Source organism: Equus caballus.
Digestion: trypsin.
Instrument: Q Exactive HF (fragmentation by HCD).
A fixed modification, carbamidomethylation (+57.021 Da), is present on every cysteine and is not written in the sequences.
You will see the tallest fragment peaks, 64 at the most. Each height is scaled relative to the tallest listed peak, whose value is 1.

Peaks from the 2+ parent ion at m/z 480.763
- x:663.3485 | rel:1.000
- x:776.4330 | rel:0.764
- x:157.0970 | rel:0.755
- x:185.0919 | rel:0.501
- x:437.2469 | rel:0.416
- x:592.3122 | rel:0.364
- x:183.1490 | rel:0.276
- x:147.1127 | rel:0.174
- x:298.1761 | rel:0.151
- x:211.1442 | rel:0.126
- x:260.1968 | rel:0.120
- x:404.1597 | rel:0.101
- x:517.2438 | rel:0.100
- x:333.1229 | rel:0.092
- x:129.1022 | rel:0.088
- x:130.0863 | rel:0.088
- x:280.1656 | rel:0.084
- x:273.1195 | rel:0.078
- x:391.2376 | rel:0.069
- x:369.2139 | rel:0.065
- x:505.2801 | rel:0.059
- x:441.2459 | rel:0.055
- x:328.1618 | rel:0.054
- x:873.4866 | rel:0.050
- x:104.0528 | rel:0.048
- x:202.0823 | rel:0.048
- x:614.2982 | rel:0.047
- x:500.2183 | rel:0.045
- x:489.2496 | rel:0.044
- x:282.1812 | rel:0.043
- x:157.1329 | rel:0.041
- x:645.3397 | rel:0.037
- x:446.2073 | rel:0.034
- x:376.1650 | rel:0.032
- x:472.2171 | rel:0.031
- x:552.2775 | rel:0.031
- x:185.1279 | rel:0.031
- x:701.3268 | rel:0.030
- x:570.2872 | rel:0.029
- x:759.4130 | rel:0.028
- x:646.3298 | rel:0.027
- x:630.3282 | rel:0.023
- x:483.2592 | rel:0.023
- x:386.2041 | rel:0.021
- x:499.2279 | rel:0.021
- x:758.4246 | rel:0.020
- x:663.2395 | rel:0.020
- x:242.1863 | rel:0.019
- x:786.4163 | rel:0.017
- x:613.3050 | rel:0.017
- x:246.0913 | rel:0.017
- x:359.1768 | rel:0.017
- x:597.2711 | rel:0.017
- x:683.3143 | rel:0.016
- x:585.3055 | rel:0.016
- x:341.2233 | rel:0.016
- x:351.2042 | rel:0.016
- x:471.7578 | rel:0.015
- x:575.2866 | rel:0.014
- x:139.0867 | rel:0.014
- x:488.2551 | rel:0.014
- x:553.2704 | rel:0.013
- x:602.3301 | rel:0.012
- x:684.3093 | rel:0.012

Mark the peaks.
147.1127 = y(1)+, 260.1968 = y(2)+, 391.2376 = y(3)+, 505.2801 = y(4)+, 592.3122 = y(5)+, 663.3485 = y(6)+, 776.4330 = y(7)+, 873.4866 = y(8)+, 437.2469 = y(8)++, 185.0919 = b(2)+, 298.1761 = b(3)+, 369.2139 = b(4)+, 570.2872 = b(6)+, 701.3268 = b(7)+, 129.1022 = y(1)-H2O+, 130.0863 = y(1)-NH3+, 242.1863 = y(2)-H2O+, 488.2551 = y(4)-NH3+, 575.2866 = y(5)-NH3+, 645.3397 = y(6)-H2O+, 758.4246 = y(7)-H2O+, 759.4130 = y(7)-NH3+, 280.1656 = b(3)-H2O+, 351.2042 = b(4)-H2O+, 552.2775 = b(6)-H2O+, 683.3143 = b(7)-H2O+, 157.0970 = a(2)+, 471.7578 = precursor-H2O++, 157.1329 = internal LA-CO, 183.1490 = internal PL-CO, 185.1279 = internal LA, 202.0823 = internal SN, 211.1442 = internal PL, 246.0913 = internal NM, 273.1195 = internal ASN, 282.1812 = internal PLA, 333.1229 = internal SNM, 359.1768 = internal NML, 386.2041 = internal LASN, 404.1597 = internal ASNM, 446.2073 = internal SNML, 483.2592 = internal PLASN, 614.2982 = internal PLASNM, 104.0528 = imm M

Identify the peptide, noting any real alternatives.
SPLASNMLK - almost certain, 99%

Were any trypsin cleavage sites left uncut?
Missed sites: 0.

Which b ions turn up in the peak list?
b2, b3, b4, b6 and b7.